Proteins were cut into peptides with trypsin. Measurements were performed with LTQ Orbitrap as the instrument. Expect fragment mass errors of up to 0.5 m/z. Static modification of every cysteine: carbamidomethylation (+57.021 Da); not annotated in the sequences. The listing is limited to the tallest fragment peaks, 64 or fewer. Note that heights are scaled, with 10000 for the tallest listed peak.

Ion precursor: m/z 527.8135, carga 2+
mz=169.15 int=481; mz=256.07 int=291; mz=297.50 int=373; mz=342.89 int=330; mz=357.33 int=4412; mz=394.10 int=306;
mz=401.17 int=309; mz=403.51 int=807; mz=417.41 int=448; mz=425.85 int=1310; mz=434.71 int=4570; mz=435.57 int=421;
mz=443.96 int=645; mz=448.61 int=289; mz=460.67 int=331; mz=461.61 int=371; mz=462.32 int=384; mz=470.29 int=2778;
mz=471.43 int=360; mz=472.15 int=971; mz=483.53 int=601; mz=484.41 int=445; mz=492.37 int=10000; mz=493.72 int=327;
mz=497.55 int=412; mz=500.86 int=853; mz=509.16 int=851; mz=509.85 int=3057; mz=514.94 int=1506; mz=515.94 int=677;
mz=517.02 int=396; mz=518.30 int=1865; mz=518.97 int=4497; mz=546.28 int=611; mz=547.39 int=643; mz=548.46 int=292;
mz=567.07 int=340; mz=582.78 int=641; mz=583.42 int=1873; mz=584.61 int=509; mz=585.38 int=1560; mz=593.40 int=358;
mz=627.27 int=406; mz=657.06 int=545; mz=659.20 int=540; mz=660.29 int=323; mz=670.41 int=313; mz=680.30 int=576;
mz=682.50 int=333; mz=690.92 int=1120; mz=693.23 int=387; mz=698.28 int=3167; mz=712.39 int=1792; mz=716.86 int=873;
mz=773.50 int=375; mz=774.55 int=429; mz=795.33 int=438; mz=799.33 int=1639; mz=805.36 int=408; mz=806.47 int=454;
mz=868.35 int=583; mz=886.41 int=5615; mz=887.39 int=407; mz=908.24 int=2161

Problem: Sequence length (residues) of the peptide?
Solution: A total of 10 residues.

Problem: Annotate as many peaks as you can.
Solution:
b2	169.15
b3	256.07
y3	357.33
y8-H2O++	434.71
y4	470.29
y4 iso1	471.43
b5	472.15
y9++	492.37
p-H2O++	518.97
y5	583.42
y5 iso1	584.61
b6	585.38
b7-H2O	680.30
b7	698.28
y6	712.39
b8	795.33
y7	799.33
y8	886.41
y8 iso1	887.39
b9	908.24

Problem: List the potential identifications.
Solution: APSSEILPIK
Posterior probability: 99%

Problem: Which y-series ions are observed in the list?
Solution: y3, y4, y5, y6, y7, y8 and y9.

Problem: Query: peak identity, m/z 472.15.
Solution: m/z 472.15 is b5: the first 5 residues (APSSE), charge 1+.

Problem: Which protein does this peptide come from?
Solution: Pyruvate kinase (Os11g0216000, A0A8J8XAK3), residues 125 to 134.

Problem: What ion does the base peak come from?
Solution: m/z: 492.37 | Ion: y9++ | Description: the last 9 residues (PSSEILPIK), charge 2+